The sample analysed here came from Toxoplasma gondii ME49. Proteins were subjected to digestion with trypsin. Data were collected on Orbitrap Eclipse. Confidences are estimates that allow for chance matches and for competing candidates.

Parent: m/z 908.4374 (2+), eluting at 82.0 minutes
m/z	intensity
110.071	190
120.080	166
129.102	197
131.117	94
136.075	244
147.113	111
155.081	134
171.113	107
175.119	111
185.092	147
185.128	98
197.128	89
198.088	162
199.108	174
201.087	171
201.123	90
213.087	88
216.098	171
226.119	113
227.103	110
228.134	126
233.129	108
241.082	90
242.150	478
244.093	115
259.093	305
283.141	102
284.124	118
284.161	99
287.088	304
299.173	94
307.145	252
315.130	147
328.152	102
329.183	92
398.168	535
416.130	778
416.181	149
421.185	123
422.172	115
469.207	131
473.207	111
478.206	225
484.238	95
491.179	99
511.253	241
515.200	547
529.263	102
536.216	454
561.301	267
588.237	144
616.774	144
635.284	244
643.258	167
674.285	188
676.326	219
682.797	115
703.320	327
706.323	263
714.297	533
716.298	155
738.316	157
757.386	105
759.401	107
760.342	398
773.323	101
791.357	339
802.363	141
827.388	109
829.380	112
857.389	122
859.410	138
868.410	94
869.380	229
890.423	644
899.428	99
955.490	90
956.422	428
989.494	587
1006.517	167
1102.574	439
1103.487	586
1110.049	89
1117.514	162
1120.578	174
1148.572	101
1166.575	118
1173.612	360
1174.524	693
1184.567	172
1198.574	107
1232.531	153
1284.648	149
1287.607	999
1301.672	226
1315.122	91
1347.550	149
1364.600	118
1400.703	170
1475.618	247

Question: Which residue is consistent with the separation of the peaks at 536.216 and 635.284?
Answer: The distance between the peaks is 99.068, which fits the residue mass of valine (V), 99.068.

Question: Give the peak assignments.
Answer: y1 at 147.113 | y2 at 307.145 | y3 at 422.172 | y4 at 536.216 | y5 at 635.284 | y6 at 706.323 | y7 at 869.380 | y8 at 956.422 | y9 at 1103.487 | y10 at 1174.524 | y11 at 1287.607 | y12 at 1400.703 | b2 at 201.087 | b3 at 315.130 | b4 at 416.181 | b5 at 529.263 | y1-H2O at 129.102 | b4-H2O at 398.168 | b5-H2O at 511.253 | parent-H2O^2 at 899.428 | NTI internal at 329.183 | AFSY internal at 469.207 | imm. F at 120.080 | imm. Y at 136.075

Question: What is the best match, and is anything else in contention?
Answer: AENTILAFSYAVNDC[+57.0215]K 99%